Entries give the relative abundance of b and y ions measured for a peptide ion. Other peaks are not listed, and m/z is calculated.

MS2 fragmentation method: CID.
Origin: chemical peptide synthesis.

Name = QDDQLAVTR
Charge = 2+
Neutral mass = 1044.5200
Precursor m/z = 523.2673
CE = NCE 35
Product m/z  Relative     Annotation
175.119      5.1          y1
244.093      7.9          b2
276.167      100.0        y2
280.182      0.1          y5(2+)
344.211      1.0          y6(2+)
359.120      7.4          b3
375.235      77.5         y3
401.725      3.3          y7(2+)
446.272      90.5         y4
459.238      2.7          y8(2+)
487.178      7.1          b4
559.356      33.4         y5
600.262      6.5          b5
671.299      7.3          b6
687.415      8.9          y6
770.368      13.9         b7
802.442      21.9         y7
871.416      2.4          b8
917.469      3.8          y8
END

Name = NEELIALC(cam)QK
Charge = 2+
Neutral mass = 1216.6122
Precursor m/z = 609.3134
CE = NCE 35
Product m/z  Relative     Annotation
244.093      16.7         b2
275.171      2.7          y2
310.165      0.5          y5(2+)
366.707      0.3          y6(2+)
373.135      22.8         b3
423.249      0.9          y7(2+)
435.202      68.7         y3
486.219      46.2         b4
548.286      48.4         y4
552.292      2.9          y9(2+)
599.304      39.7         b5
619.323      100.0        y5
670.341      29.4         b6
732.407      68.3         y6
783.425      42.6         b7
845.491      31.7         y7
943.455      6.1          b8
974.534      34.2         y8
1071.514     7.0          b9
1103.577     0.2          y9
END

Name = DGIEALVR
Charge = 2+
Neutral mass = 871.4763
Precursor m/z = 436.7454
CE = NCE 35
Product m/z  Relative     Annotation
173.056      1.1          b2
175.119      8.4          y1
274.187      16.0         y2
286.140      35.6         b3
294.179      1.0          y5(2+)
350.721      11.5         y6(2+)
379.232      1.7          y7(2+)
387.271      17.7         y3
415.182      14.6         b4
458.309      31.2         y4
486.219      8.5          b5
587.351      100.0        y5
599.304      9.0          b6
698.372      7.6          b7
700.435      2.5          y6
757.457      0.1          y7
END

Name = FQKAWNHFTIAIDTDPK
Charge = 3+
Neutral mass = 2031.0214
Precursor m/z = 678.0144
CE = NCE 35
Product m/z  Relative     Annotation
238.137      0.3          b4(2+)
244.166      20.9         y2
276.134      5.2          b2
288.137      0.6          y5(2+)
331.176      1.0          b5(2+)
359.193      0.7          y3
380.198      1.1          y7(2+)
388.198      1.3          b6(2+)
404.229      2.2          b3
436.740      0.8          y8(2+)
456.727      2.6          b7(2+)
460.240      7.8          y4
475.266      2.6          b4
487.264      0.8          y9(2+)
530.262      7.7          b8(2+)
560.798      2.2          y10(2+)
575.267      5.0          y5
580.785      7.4          b9(2+)
629.327      10.0         y11(2+)
637.327      15.3         b10(2+)
661.346      19.2         b5
686.349      1.2          y12(2+)
688.351      5.8          y6
729.388      12.3         b12(2+)
759.388      12.1         y7
775.389      4.6          b6
786.902      11.2         b13(2+)
814.907      10.3         y14(2+)
872.472      10.2         y8
878.954      20.9         y15(2+)
894.939      100.0        b15(2+)
912.448      4.1          b7
943.465      2.8          b16(2+)
973.520      13.8         y9
1059.516     1.3          b8
1120.589     2.0          y10
1160.564     1.0          b9
1257.647     0.4          y11
1273.648     1.2          b10
1344.685     0.7          b11
1371.690     0.1          y12
1457.769     0.3          b12
END

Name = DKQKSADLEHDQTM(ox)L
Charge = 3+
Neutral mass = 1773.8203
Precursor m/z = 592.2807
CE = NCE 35
Product m/z  Relative     Annotation
244.129      0.8          b2
279.137      4.6          y2
294.161      0.2          b5(2+)
329.680      0.3          b6(2+)
372.188      0.8          b3
380.185      3.2          y3
387.193      3.5          b7(2+)
443.735      1.4          b8(2+)
445.190      0.3          y7(2+)
501.732      1.0          y8(2+)
508.244      2.2          y4
508.256      2.2          b9(2+)
559.245      2.5          y9(2+)
576.786      6.1          b10(2+)
623.271      0.6          y5
634.299      4.1          b11(2+)
638.280      0.3          y11(2+)
658.352      0.3          b6
698.329      11.8         b12(2+)
702.327      1.1          y12(2+)
748.852      43.2         b13(2+)
760.329      1.2          y6
766.357      4.0          y13(2+)
773.379      2.0          b7
822.370      100.0        b14(2+)
830.404      0.1          y14(2+)
886.463      0.4          b8
889.372      0.8          y7
1002.456     1.3          y8
1015.505     0.5          b9
1117.483     0.1          y9
1152.564     0.1          b10
1188.520     0.1          y10
1267.591     0.2          b11
1275.552     0.1          y11
1395.650     0.1          b12
END

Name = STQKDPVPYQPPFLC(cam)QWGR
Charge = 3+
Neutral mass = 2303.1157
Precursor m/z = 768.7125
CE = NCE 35
Product m/z  Relative     Annotation
232.140      0.3          y2
273.643      0.2          y4(2+)
317.146      0.4          b3
329.164      0.4          b6(2+)
378.698      0.6          b7(2+)
410.200      0.2          y6(2+)
418.220      1.6          y3
427.224      1.1          b8(2+)
445.241      0.8          b4
508.756      1.2          b9(2+)
532.261      1.5          y8(2+)
546.278      1.8          y4
560.267      1.7          b5
572.785      28.3         b10(2+)
580.787      100.0        y9(2+)
621.312      4.7          b11(2+)
644.816      2.6          y10(2+)
657.320      1.1          b6
669.838      1.1          b12(2+)
706.309      6.3          y5
726.348      2.5          y11(2+)
743.372      1.6          b13(2+)
756.389      33.8         b7
774.874      1.0          y12(2+)
819.393      2.5          y6
824.409      0.6          y13(2+)
853.441      0.9          b8
872.935      1.6          y14(2+)
930.448      2.7          y15(2+)
943.959      2.1          b16(2+)
966.461      0.9          y7
994.496      2.7          y16(2+)
1016.505     5.5          b9
1036.999     4.3          b17(2+)
1063.514     5.9          y8
1065.509     1.9          b18(2+)
1144.563     30.6         b10
1160.567     39.5         y9
1241.616     0.2          b11
1288.625     1.2          y10
1451.689     0.2          y11
1548.742     0.2          y12
END

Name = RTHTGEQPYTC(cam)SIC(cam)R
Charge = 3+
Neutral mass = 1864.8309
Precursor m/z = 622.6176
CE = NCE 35
Product m/z  Relative     Annotation
198.111      0.4          b3(2+)
224.620      0.2          y3(2+)
248.635      1.0          b4(2+)
258.156      5.8          b2
268.136      1.2          y4(2+)
277.146      3.4          b5(2+)
335.150      7.8          y2
341.667      8.1          b6(2+)
348.152      2.8          y5(2+)
395.215      11.8         b3
398.676      5.2          y6(2+)
405.696      92.9         b7(2+)
448.234      6.8          y3
454.223      15.5         b8(2+)
480.207      1.6          y7(2+)
496.263      5.4          b4
528.734      100.0        y8(2+)
535.754      38.0         b9(2+)
553.284      4.8          b5
586.278      25.2         b10(2+)
592.763      6.9          y9(2+)
666.294      5.7          b11(2+)
682.327      20.4         b6
685.795      1.0          y11(2+)
695.296      29.9         y5
709.810      4.0          b12(2+)
736.319      6.2          y12(2+)
766.352      5.9          b13(2+)
796.344      50.2         y6
804.848      1.5          y13(2+)
810.385      75.7         b7
846.367      5.5          b14(2+)
855.372      1.4          y14(2+)
907.438      0.3          b8
959.407      9.8          y7
1056.460     44.9         y8
1070.501     5.7          b9
1171.549     0.4          b10
1184.519     0.9          y9
1370.583     0.2          y11
END

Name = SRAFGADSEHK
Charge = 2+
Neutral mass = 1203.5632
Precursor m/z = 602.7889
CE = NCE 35
Product m/z  Relative     Annotation
244.140      8.6          b2
260.137      2.4          b5(2+)
284.172      17.2         y2
308.140      1.2          y5(2+)
315.178      4.7          b3
353.169      1.0          b7(2+)
372.170      7.8          y7(2+)
413.214      2.7          y3
461.207      3.3          b9(2+)
462.246      3.8          b4
481.222      4.4          y9(2+)
500.246      51.0         y4
519.267      3.7          b5
529.736      83.7         b10(2+)
559.273      17.6         y10(2+)
590.305      20.5         b6
615.273      4.0          y5
686.310      4.7          y6
705.331      89.6         b7
743.332      5.5          y7
792.363      9.1          b8
890.400      3.1          y8
921.406      100.0        b9
961.437      10.6         y9
1058.465     32.8         b10
1117.538     0.3          y10
END

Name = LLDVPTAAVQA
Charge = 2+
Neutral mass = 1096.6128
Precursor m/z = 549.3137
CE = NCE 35
Product m/z  Relative     Annotation
218.114      19.9         y2
227.175      23.2         b2
317.182      18.3         y3
342.202      12.5         b3
388.219      22.1         y4
441.271      100.0        b4
459.256      14.0         y5
538.324      9.8          b5
560.304      3.3          y6
639.371      8.1          b6
657.357      98.4         y7
710.408      29.4         b7
756.425      6.3          y8
781.445      38.6         b8
871.452      15.4         y9
880.514      63.1         b9
984.536      2.7          y10
1008.572     6.6          b10
END

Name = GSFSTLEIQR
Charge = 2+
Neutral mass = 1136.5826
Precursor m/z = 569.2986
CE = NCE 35
Product m/z  Relative     Annotation
175.119      9.3          y1
292.129      4.6          b3
303.178      31.4         y2
329.698      0.3          y5(2+)
379.161      13.4         b4
380.222      1.5          y6(2+)
416.262      45.1         y3
423.738      1.1          y7(2+)
480.209      14.6         b5
497.272      35.7         y8(2+)
545.304      100.0        y4
593.293      24.1         b6
658.388      72.9         y5
722.336      17.6         b7
759.436      42.4         y6
835.420      24.3         b8
846.468      41.4         y7
963.478      24.3         b9
993.536      3.7          y8
END

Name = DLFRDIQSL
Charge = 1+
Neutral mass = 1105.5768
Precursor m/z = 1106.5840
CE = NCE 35
Product m/z  Relative     Annotation
347.193      0.2          y3
376.187      0.9          b3
460.277      0.3          y4
532.288      6.9          b4
575.304      1.5          y5
647.315      12.1         b5
731.405      1.7          y6
760.399      2.6          b6
878.473      10.1         y7
888.457      4.2          b7
975.489      7.8          b8
991.557      100.0        y8
END

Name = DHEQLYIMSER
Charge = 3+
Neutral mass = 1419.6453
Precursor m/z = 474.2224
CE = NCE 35
Product m/z  Relative     Annotation
175.119      12.9         y1
196.100      0.7          y3(2+)
253.093      3.0          b2
255.601      1.6          b4(2+)
261.621      20.5         y4(2+)
304.162      5.2          y2
312.143      5.5          b5(2+)
318.163      36.0         y5(2+)
382.136      9.5          b3
391.194      43.4         y3
393.674      51.0         b6(2+)
399.694      12.8         y6(2+)
450.217      100.0        b7(2+)
456.236      61.3         y7(2+)
510.194      3.9          b4
515.737      40.2         b8(2+)
520.266      3.1          y8(2+)
522.234      91.4         y4
559.253      12.4         b9(2+)
584.787      97.1         y9(2+)
623.278      38.9         b5
635.318      54.4         y5
653.316      20.1         y10(2+)
786.342      43.3         b6
798.381      5.4          y6
899.426      20.4         b7
1030.466     0.6          b8
1039.524     0.2          y8
END

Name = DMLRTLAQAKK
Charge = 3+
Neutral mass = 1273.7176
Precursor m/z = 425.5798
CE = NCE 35
Product m/z  Relative     Annotation
138.108      0.1          y2(2+)
147.113      4.2          y1
237.655      2.0          y4(2+)
247.075      10.1         b2
258.634      1.3          b4(2+)
273.174      6.8          y5(2+)
275.208      1.8          y2
309.157      2.5          b5(2+)
329.716      2.3          y6(2+)
346.245      8.7          y3
360.159      2.2          b3
365.699      9.1          b6(2+)
380.240      2.7          y7(2+)
401.218      9.0          b7(2+)
458.290      20.0         y8(2+)
465.247      2.6          b8(2+)
474.303      16.4         y4
500.766      0.8          b9(2+)
514.832      100.0        y9(2+)
516.260      6.7          b4
545.341      29.7         y5
564.813      2.0          b10(2+)
580.353      7.3          y10(2+)
617.308      6.4          b5
658.425      1.1          y6
730.392      6.6          b6
759.472      0.8          y7
801.429      4.1          b7
929.487      0.7          b8
1000.524     2.1          b9
END